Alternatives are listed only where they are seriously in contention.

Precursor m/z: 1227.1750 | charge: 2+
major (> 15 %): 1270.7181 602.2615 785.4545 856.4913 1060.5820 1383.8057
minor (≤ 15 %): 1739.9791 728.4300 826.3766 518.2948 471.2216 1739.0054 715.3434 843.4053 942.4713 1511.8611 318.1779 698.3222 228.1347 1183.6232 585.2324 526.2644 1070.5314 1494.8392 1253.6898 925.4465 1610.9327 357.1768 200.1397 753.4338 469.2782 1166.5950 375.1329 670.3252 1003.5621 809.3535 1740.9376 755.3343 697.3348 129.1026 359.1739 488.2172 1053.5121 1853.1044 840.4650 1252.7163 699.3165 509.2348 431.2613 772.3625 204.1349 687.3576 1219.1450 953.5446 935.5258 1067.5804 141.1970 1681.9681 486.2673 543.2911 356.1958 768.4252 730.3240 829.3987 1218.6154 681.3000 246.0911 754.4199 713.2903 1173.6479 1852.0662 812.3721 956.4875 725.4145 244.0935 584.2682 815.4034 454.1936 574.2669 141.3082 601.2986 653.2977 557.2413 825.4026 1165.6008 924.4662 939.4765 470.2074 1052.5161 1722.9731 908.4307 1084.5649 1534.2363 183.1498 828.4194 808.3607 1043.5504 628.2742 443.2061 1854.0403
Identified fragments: 204.1349 y2, 318.1779 y3, 431.2613 y4, 518.2948 y5, 728.4300 y7, 785.4545 y8, 856.4913 y9, 1003.5621 y10, 1060.5820 y11, 1270.7181 y13, 1383.8057 y14, 1511.8611 y15, 1610.9327 y16, 1681.9681 y17, 1739.0054 y18, 1852.0662 y19, 228.1347 b2, 357.1768 b3, 471.2216 b4, 602.2615 b5, 715.3434 b6, 772.3625 b7, 843.4053 b8, 942.4713 b9, 1070.5314 b10, 1183.6232 b11, 129.1026 y1-18, 768.4252 y8-17, 1043.5504 y11-17, 1252.7163 y13-18, 1253.6898 y13-17, 1494.8392 y15-17, 454.1936 b4-17, 585.2324 b5-17, 697.3348 b6-18, 698.3222 b6-17, 755.3343 b7-17, 825.4026 b8-18, 826.3766 b8-17, 924.4662 b9-18, 925.4465 b9-17, 1052.5161 b10-18, 1053.5121 b10-17, 1165.6008 b11-18, 1166.5950 b11-17, 200.1397 a2, 574.2669 a5, 244.0935 int(EN), 246.0911 int(NM), 356.1958 int(GAVQ), 359.1739 int(NMI), 375.1329 int(ENM), 488.2172 int(IENM), 543.2911 int(PLGFAG)
Proposed peptide: NIENMIGAVQIPLGFAGPISINGK
Match probability: 99%
PTMs: none | Chemical formula: C110H181N29O32S | Share of listed intensity explained: 78% | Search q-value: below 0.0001 | Taxon: Methanococcus maripaludis | Order not fixed by the main ion series: N1-I2, P12-L13, P18-I19, G23-K24

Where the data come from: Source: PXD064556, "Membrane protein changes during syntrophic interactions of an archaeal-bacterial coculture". Organisms in this study: Nitratidesulfovibrio vulgaris str. Hildenborough and Methanococcus maripaludis S2. Proteolysis was carried out with trypsin. Fragment spectra were generated by HCD and measured on Orbitrap Exploris 480.